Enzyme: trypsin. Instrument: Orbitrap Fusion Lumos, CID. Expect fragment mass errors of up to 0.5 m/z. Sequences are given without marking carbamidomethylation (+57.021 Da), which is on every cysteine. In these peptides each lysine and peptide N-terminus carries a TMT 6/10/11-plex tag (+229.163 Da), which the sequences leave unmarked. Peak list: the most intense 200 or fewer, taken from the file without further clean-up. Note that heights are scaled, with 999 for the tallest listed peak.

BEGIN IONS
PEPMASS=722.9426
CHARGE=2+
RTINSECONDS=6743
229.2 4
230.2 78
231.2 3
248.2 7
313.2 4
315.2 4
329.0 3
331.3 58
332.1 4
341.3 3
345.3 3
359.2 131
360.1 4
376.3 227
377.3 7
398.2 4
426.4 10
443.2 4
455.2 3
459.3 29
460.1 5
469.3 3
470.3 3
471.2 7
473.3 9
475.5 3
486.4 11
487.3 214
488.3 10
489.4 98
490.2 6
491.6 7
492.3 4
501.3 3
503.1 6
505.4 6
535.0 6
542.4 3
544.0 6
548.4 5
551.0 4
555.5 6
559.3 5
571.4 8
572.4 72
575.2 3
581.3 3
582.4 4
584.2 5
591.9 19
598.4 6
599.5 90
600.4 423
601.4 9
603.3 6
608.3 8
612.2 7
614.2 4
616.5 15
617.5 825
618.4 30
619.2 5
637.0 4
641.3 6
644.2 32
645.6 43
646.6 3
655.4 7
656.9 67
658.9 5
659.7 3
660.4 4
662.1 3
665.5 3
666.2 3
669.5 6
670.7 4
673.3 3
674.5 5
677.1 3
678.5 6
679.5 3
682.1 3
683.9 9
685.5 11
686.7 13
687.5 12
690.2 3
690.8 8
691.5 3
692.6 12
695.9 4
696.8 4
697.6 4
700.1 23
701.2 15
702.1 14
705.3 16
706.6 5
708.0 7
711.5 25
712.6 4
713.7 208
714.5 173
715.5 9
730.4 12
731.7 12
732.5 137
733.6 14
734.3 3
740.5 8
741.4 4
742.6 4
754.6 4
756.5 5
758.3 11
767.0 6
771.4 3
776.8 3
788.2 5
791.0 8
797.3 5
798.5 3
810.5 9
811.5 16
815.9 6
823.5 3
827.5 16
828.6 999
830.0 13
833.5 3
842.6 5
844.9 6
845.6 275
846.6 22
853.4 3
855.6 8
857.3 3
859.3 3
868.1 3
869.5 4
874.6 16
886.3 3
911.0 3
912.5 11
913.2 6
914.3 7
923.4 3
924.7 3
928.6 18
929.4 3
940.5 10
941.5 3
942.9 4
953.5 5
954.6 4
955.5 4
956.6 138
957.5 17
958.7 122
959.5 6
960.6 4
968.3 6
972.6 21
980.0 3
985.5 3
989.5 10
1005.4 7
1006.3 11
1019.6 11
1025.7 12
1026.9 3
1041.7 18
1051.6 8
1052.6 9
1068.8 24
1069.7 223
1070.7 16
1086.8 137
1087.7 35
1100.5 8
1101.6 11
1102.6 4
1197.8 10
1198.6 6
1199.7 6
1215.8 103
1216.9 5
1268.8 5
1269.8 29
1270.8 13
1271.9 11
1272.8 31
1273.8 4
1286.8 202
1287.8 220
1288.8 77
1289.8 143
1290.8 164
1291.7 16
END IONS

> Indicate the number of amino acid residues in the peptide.
It has 8 residues.

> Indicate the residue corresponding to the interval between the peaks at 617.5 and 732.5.
Gap: 115.0 | Match: aspartate (D) | Residue mass: 115.0

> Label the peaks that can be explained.
a1 at 331.3; b1 at 359.2; b1 M+1 at 360.1; y1 at 376.3; y1 M+1 at 377.3; a2 at 459.3; b2 at 487.3; b2 M+1 at 488.3; y2 at 489.4; a3 at 572.4; y3-H2O at 599.5; b3 at 600.4; b3 M+1 at 601.4; y3 at 617.5; y3 M+1 at 618.4; y4 at 732.5; y4 M+1 at 733.6; b5 at 828.6; y5 at 845.6; y5 M+1 at 846.6; b6 at 956.6; b6 M+1 at 957.5; y6 at 958.7; y6 M+1 at 959.5; y7-H2O at 1068.8; b7 at 1069.7; b7 M+1 at 1070.7; y7 at 1086.8; y7 M+1 at 1087.7

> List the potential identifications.
EQILDQLK - 99%

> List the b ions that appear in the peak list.
b1, b2, b3, b5, b6 and b7.

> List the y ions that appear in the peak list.
y1, y2, y3, y4, y5, y6 and y7.